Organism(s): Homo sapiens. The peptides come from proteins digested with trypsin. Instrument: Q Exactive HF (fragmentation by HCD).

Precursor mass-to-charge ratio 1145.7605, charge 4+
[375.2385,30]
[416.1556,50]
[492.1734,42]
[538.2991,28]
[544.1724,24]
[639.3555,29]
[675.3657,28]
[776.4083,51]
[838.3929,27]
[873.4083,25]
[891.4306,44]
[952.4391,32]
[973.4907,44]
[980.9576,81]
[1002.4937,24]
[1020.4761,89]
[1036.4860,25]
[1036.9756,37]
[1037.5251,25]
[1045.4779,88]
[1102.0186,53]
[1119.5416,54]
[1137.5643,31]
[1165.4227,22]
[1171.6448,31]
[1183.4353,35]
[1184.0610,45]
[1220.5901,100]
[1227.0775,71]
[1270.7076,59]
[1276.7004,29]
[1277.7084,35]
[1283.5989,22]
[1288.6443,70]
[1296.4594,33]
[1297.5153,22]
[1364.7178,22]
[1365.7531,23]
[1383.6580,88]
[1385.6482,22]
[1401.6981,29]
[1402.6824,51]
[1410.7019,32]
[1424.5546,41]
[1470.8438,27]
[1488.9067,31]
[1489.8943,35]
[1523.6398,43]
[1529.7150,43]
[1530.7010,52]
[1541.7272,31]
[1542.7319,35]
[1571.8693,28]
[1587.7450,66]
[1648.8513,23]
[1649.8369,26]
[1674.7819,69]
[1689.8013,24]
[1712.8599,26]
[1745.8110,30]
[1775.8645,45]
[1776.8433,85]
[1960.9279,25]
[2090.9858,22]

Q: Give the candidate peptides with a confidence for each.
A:
- EEMGDESEEFLQVFDNDISYIEGGTASGFYTVEDTHYVTR: firm, 99%

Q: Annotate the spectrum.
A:
1220.5901,y10
1020.4761,y8
1045.4779,y19^2
1383.6580,y11
980.9576,y18^2
1227.0775,y22^2
1674.7819,y14
1587.7450,y13
1119.5416,y9
1102.0186,y20^2
1530.7010,y12
776.4083,y6
891.4306,y7
1523.6398,b13
492.1734,internal FDND
1424.5546,b12
1036.9756,y19-17^2
952.4391,y17^2
375.2385,y3
1745.8110,y15
538.2991,y4
675.3657,y5
873.4083,y15^2
1036.4860,y19-18^2
1960.9279,y18
544.1724,b5-18
1283.5989,y23^2

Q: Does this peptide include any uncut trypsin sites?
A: No missed sites.

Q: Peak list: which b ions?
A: b12 and b13.

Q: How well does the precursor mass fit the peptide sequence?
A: Theoretical m/z 1145.7525; mass error +7.0 ppm.